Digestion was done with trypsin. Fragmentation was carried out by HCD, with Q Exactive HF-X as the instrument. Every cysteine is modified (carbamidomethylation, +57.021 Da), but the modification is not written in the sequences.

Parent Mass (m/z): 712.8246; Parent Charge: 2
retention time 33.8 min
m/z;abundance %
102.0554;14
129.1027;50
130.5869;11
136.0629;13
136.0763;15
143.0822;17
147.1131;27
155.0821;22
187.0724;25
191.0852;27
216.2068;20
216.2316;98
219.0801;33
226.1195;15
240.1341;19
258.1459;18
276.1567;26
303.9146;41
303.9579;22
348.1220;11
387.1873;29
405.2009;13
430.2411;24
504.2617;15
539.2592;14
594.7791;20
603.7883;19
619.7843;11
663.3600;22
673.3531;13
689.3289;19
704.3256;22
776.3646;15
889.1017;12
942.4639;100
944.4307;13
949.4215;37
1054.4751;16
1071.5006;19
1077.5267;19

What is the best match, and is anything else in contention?
SMEKENMAVEEK (confidence 99%)

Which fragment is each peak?
y1+ at 147.1131, y2+ at 276.1567, y3+ at 405.2009, y4+ at 504.2617, y8+ at 949.4215, y9+ at 1077.5267, y9++ at 539.2592, y10++ at 603.7883, b2+ at 219.0801, b3+ at 348.1220, y1-H2O+ at 129.1027, y2-H2O+ at 258.1459, y3-H2O+ at 387.1873, y6-NH3+ at 689.3289, y10-H2O++ at 594.7791, a2+ at 191.0852, immonium E at 102.0554

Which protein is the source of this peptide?
Coiled-coil domain-containing protein 9 (Ccdc9, Q8VC31), residues 60 to 71.

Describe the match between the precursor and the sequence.
The m/z should be 712.8234 in theory, so the error is +1.6 ppm.